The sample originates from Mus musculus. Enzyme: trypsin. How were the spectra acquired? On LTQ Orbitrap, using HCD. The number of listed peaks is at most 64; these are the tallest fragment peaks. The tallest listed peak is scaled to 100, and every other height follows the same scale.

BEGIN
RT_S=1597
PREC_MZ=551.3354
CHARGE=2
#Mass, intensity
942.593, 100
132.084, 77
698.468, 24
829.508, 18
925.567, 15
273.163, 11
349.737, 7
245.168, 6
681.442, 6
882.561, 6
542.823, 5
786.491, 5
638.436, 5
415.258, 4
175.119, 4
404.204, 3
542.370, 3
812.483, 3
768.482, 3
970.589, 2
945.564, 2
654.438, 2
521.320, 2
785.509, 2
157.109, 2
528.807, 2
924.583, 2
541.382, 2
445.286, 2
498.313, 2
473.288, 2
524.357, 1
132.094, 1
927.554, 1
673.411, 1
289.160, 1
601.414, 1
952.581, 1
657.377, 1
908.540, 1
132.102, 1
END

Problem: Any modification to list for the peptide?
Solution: Yes. Modification entry: dimethylation on the N-terminus, dimethylation on K5 and dimethylation on K6.

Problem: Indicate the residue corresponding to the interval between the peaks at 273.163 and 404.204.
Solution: A difference of 131.041 is observed; it matches methionine (M), residue mass 131.040.

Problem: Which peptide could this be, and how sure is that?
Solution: (me2)-MLMPK(me2)K(me2)NR
Posterior probability: 90%

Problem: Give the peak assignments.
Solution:
175.119 y1
289.160 y2
445.286 y3
601.414 y4
698.468 y5
349.737 y5^2
829.508 y6
415.258 y6^2
942.593 y7
273.163 b2
404.204 b3
657.377 b5
927.554 b7
157.109 y1-H2O
681.442 y5-NH3
812.483 y6-NH3
925.567 y7-NH3
132.084 a1
245.168 a2
542.823 precursor-NH3^2
498.313 internal LMPK(me2)
524.357 internal PK(me2)K(me2)N

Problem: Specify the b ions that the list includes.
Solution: b2, b3, b5 and b7.

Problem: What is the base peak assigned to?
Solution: m/z 942.593: y7, the last 7 residues (LMPKKNR), charge 1+.